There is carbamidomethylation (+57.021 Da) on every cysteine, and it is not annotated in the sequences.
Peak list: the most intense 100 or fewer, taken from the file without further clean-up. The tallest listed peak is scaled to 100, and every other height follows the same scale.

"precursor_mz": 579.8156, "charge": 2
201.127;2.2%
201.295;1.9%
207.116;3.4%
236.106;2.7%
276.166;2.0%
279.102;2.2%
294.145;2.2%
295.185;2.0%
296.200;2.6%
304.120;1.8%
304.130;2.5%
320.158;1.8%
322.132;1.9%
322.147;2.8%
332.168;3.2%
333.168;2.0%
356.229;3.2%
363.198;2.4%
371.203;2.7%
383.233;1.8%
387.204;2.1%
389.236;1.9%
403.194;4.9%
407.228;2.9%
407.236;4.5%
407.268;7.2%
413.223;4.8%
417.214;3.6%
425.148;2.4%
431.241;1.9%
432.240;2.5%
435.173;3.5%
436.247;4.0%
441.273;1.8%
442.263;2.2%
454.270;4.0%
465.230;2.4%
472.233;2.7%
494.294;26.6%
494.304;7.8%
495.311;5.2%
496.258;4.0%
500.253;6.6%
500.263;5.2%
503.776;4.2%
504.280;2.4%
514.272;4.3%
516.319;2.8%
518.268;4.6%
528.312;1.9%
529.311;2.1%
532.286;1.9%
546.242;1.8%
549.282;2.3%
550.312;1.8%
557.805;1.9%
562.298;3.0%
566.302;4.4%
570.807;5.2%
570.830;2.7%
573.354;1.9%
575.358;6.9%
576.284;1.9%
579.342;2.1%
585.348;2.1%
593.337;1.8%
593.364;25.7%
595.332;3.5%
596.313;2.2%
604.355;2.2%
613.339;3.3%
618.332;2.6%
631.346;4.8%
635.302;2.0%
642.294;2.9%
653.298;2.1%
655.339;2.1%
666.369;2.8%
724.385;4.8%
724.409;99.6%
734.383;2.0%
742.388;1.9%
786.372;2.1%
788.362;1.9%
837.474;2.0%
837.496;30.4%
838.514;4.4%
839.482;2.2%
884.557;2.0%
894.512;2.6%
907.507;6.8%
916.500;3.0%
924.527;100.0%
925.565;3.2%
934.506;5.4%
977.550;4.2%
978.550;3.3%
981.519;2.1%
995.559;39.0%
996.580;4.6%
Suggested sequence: YASIMVSLFK
Confidence: near certain
Also possible: none in contention
Modifications: none
Chemical formula: C55H87N11O14S
Theoretical neutral mass: 1157.6155 Da
Precursor error: +1.0 ppm
Matched intensity: 61%
Cleavages seen: 7 of 9
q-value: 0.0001
Measured neutral mass: 1157.617 Da
Order not shown by the fragments: L8-K10
Fragment matches: a2 207.116, a3 294.145, b3-H2O 304.130, b3 322.147, int SIM 332.168, y3 407.268, b4-H2O 417.214, y4 494.294, prec-H2O²⁺ 570.807, y5-H2O 575.358, y5 593.364, y6 724.409, y7 837.496, y8-NH3 907.507, y8 924.527, y9-H2O 977.550, y9-H2O 13C 978.550, y9 995.559

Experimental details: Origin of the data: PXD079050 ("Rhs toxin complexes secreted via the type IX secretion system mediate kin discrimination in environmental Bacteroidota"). The material is from Chryseobacterium nematophagum. The sample: material: culture supernatant (secreted proteins); genotype: wild type; time: overnight culture; extract: TCA precipitation. Peptides were produced with trypsin as the protease. Source instrument: timsTOF HT.